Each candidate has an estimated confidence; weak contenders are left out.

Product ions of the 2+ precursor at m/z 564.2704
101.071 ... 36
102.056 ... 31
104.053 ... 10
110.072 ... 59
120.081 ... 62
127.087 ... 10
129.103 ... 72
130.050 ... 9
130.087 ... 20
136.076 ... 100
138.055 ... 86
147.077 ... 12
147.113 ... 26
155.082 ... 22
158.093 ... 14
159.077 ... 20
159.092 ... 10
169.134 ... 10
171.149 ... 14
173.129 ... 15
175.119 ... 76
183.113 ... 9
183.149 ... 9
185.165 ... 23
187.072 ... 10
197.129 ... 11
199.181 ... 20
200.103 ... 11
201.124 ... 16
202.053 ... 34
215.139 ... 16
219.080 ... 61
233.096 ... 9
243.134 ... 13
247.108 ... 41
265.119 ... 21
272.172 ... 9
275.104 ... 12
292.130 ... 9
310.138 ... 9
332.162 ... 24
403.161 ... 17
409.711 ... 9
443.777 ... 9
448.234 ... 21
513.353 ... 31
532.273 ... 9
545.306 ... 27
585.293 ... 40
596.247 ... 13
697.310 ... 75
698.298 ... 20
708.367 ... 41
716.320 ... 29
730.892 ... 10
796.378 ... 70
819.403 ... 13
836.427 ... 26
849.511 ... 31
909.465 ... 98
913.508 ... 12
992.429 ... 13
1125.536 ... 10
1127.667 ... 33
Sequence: AM(+15.99)LVTGC(+57.02)GFR
Estimated confidence: 0.99
Mods: oxidation on M2 and carbamidomethylation on C7 | Chemical formula: C47H78N14O14S2 | Precursor mass error: -0.1 ppm | Explained intensity: 30% | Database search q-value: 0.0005 | Protein match: 40S ribosomal protein S27, putative (Tb11.01.1475, Q383V7) | Protein positions: 72-81 | Organism: Trypanosoma brucei
Peak assignments:
- y1, 175.119
- y6, 697.310
- y7, 796.378
- y8, 909.465
- b2, 219.080
- b3, 332.162
- y1-17, 158.093
- b2-64, 155.082
- precursor-64^2, 532.273
- Imm-M, 104.053
- Imm-F, 120.081

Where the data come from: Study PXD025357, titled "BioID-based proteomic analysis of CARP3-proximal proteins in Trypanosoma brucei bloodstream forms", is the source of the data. Organism: Trypanosoma brucei. Experimental condition: material: cells; time: bloodstream form. The protease here was trypsin. Recorded on Q Exactive. Multiply charged fragments may be listed at their singly charged m/z, since the data were charge-deconvoluted.